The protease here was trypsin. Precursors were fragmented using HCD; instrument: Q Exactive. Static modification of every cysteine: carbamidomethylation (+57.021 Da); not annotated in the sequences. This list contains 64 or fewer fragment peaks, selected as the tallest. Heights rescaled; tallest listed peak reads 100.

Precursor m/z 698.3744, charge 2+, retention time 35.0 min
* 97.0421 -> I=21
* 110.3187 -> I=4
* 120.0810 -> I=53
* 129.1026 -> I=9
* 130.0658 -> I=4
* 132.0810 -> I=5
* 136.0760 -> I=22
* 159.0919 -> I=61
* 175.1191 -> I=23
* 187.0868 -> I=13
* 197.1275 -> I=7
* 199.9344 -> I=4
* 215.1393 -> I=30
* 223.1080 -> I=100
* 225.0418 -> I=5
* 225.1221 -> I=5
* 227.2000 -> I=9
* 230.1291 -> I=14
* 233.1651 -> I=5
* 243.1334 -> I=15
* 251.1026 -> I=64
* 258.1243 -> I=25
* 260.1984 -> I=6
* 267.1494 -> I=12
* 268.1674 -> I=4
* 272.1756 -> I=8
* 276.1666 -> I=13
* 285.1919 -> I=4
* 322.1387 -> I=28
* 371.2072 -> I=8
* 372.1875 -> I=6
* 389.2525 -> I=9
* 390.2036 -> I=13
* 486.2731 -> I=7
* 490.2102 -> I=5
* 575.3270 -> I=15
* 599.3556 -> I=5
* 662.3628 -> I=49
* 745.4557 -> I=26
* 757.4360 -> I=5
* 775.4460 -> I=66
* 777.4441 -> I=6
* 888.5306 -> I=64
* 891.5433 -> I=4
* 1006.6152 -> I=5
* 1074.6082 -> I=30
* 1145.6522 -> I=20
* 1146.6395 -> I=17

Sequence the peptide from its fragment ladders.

The precursor at m/z 698.3744 with charge 2+ has a neutral mass of 1394.734 Da.

Stepping through the y ions from the C-terminus, beginning from water plus a proton (19.018):
y1 175.1191: +156.1013 = R
y2 276.1666: +101.0475 = T
y3 389.2525: +113.0859 = L/I
y4 575.3270: +186.0745 = W
y5 662.3628: +87.0358 = S
y6 775.4460: +113.0832 = L/I
y7 888.5306: +113.0846 = L/I
y8 1074.6082: +186.0776 = W
y9 1145.6522: +71.0440 = A
From the final y ion to the full peptide (MH+): 250.09 = possibly S + Y (order not shown)

For the b series, read from the N-terminus and start from a proton (1.007):
b2 251.1026: +250.0953 = possibly S + Y (order not shown)
b3 322.1387: +71.0361 = A

Putting the steps together: <250.0953>AWLLSWLTR. This is not a full sequence. I and L are not distinguished.

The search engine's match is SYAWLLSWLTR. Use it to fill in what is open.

Gap 250.0953 -> SY (250.095)
Peptide mass: 1394.735 Da (calculated).

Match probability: 99%
Interpreted peaks:
223.1080,a2+
775.4460,y6+
888.5306,y7+
251.1026,b2+
159.0919,immonium W
662.3628,y5+
1074.6082,y8+
215.1393,int(LT)
322.1387,b3+
258.1243,int(AW)
175.1191,y1+
136.0760,immonium Y
1145.6522,y9+
575.3270,y4+
230.1291,int(AW-CO)
276.1666,y2+
389.2525,y3+
371.2072,int(AWL)
197.1275,int(LT-H2O)
490.2102,b4-H2O+
757.4360,y6-H2O+